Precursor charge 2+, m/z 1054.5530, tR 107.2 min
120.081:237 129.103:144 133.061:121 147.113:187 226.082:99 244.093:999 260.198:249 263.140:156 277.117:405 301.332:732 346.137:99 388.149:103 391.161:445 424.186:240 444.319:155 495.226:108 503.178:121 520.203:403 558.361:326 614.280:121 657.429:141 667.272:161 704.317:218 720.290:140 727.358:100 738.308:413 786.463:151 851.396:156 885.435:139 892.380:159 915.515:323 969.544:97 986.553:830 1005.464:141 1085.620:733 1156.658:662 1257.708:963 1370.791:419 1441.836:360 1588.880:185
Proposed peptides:
#1 DQFEFALTAVAEEVNAILK (0.99)
Modified residues: none | Formula: C96H150N22O31 | Precursor error: +3.7 ppm | Source protein: Receptor-type tyrosine-protein phosphatase-like N (Ptprn, Q60673) | Position in protein: 957-975 | Organism: Mus musculus | Measured neutral mass: 2107.091 Da | Residues whose order the peaks leave open: D1-Q2, A16-I17
Identified fragments: 147.113 [y1] | 260.198 [y2] | 444.319 [y4] | 558.361 [y5] | 657.429 [y6] | 915.515 [y8] | 986.553 [y9] | 1085.620 [y10] | 1156.658 [y11] | 1257.708 [y12] | 1370.791 [y13] | 1441.836 [y14] | 1588.880 [y15] | 244.093 [b2] | 391.161 [b3] | 520.203 [b4] | 667.272 [b5] | 738.308 [b6] | 851.396 [b7] | 129.103 [y1-H2O] | 226.082 [b2-H2O] | 503.178 [b4-NH3] | 1005.464 [b9-H2O] | 277.117 [internal-FE] | 424.186 [internal-FEF] | 495.226 [internal-FEFA] | 120.081 [immonium F]

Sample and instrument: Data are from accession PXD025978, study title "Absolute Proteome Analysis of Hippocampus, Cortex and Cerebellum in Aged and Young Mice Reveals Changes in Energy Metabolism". The sample derives from Mus musculus. Recorded for this sample: strain: C57BL/10J; extract: SDS lysate, MED FASP LysC and trypsin digest. Peptides were produced with trypsin as the protease. Fragmentation by HCD; spectra measured on Q Exactive HF.